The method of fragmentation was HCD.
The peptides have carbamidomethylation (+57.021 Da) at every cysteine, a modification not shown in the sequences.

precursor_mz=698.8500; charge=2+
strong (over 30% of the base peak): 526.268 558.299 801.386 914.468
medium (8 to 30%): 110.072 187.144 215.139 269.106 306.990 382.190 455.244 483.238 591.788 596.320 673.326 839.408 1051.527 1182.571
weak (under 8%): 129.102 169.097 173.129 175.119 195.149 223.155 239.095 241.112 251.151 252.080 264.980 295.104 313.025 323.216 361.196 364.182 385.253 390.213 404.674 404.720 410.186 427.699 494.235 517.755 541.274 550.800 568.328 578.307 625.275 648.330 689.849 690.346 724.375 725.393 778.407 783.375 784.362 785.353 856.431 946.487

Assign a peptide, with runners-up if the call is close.
- TIMHIQDPASQR: 0.99

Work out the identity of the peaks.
{"110.07": "Imm-H", "169.10": "int(PA)", "175.12": "y1", "187.14": "a2", "215.14": "b2", "223.16": "int(HI-28)", "241.11": "int(MH-28)", "251.15": "int(HI)", "269.11": "int(MH)", "382.19": "int(IMH)", "390.21": "y3", "455.24": "a4", "483.24": "b4", "494.24": "int(HIQD)", "517.76": "y9-17^2", "526.27": "y9^2", "541.27": "y5-17", "558.30": "y5", "568.33": "a5", "578.31": "b5-18", "591.79": "y10^2", "596.32": "b5", "648.33": "y11^2", "673.33": "y6", "689.85": "prec-18^2", "690.35": "prec-17^2", "724.38": "b6", "783.38": "y7-18", "784.36": "y7-17", "801.39": "y7", "839.41": "b7", "914.47": "y8", "1051.53": "y9", "1182.57": "y10"}

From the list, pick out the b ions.
b2, b4, b5, b6 and b7.